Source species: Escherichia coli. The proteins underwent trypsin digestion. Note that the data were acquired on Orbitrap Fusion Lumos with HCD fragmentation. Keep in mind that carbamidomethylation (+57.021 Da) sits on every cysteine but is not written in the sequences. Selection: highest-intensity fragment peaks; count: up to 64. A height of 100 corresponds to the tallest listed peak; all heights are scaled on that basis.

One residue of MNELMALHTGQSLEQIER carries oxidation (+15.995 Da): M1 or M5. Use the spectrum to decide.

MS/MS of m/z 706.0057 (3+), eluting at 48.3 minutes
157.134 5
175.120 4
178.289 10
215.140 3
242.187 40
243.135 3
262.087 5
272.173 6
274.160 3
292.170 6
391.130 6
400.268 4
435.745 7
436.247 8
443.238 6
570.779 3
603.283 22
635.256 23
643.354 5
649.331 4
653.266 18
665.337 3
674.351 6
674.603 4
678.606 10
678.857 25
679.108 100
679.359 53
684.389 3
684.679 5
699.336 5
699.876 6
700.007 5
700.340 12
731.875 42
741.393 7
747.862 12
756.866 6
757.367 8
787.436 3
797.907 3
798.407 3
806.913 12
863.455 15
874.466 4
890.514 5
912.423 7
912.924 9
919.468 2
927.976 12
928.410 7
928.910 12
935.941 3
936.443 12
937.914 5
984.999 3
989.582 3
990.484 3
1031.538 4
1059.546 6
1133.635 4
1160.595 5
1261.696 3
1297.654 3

Fits M1, not M5: y14(2+) at 806.913, y15(2+) at 863.455 and y16(2+) at 927.976. The peptide is M(+15.99)NELMALHTGQSLEQIER; the site is M1.

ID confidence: fairly high
Fragment assignments: 175.120 = y1, 674.351 = y5, 787.436 = y6, 874.466 = y7, 1059.546 = y9, 1160.595 = y10, 1297.654 = y11, 649.331 = y11(2+), 741.393 = y13(2+), 806.913 = y14(2+), 863.455 = y15(2+), 927.976 = y16(2+), 984.999 = y17(2+), 262.087 = b2, 391.130 = b3, 635.256 = b5, 797.907 = y14-18(2+), 798.407 = y14-17(2+), 919.468 = y16-17(2+), 684.679 = precursor-64(3+), 700.007 = precursor-18(3+), 700.340 = precursor-17(3+)